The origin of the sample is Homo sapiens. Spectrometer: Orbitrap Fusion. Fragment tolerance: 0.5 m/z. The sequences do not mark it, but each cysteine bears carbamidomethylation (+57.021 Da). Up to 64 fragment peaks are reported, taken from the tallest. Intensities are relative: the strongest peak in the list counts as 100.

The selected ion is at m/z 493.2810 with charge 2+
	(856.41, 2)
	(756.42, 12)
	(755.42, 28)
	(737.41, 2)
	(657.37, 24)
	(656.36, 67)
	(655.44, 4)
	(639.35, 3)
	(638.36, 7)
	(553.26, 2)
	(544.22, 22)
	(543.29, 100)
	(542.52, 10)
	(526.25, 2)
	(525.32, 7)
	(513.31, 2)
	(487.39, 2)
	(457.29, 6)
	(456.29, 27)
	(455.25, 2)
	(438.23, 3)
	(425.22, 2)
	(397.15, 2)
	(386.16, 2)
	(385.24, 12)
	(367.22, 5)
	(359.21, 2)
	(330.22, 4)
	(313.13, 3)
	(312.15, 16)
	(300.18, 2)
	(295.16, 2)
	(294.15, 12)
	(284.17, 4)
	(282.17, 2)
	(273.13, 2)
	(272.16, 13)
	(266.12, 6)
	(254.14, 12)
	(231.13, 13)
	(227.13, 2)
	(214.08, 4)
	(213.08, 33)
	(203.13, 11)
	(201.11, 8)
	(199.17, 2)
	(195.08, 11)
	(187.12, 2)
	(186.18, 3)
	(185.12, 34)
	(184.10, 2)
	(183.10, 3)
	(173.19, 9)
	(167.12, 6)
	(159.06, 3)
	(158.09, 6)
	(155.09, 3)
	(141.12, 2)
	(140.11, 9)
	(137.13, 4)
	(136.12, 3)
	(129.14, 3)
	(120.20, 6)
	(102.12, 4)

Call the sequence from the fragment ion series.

For the precursor at m/z 493.2810 in charge state 2+, the neutral mass is 984.547 Da.

y series, C-terminal residue first, counted from water plus a proton (19.018):
y 185.12: +166.10 = a gap that this step does not resolve
y 272.16: +87.04 = S
y 385.24: +113.08 = L/I
y 456.29: +71.05 = A
y 543.29: +87.00 = S
y 656.36: +113.07 = L/I
y 755.42: +99.06 = V
y 856.41: +100.99 = T
Final y -> MH+: 129.14 = E

b series, read from the N-terminus, starting from a proton (1.007):
b2 231.13: +230.12 = a gap consistent with D + D, or E + T, or M + V
b3 330.22: +99.09 = V

Together the steps give ETVLSALS(166.10 Da), with each open stretch written as its mass. Any L could be I.

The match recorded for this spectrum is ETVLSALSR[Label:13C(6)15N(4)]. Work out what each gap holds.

- R[Label:13C(6)15N(4)]: calculated 166.109, observed 166.10
Calculated mass 984.548 Da; observed 984.547 Da.

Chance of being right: 99%
Annotation: y1+ at 185.12, y2+ at 272.16, y3+ at 385.24, y4+ at 456.29, y5+ at 543.29, y6+ at 656.36, y7+ at 755.42, y8+ at 856.41, b2+ at 231.13, b3+ at 330.22, y1-H2O+ at 167.12, y2-H2O+ at 254.14, y3-H2O+ at 367.22, y4-H2O+ at 438.23, y5-H2O+ at 525.32, y6-H2O+ at 638.36, y7-H2O+ at 737.41, b2-H2O+ at 213.08, b3-H2O+ at 312.15, b4-H2O+ at 425.22, a1+ at 102.12, a2+ at 203.13, y3+ M+1 at 386.16, y4+ M+1 at 457.29, y5+ M+1 at 544.22, y6+ M+1 at 657.37, y7+ M+1 at 756.42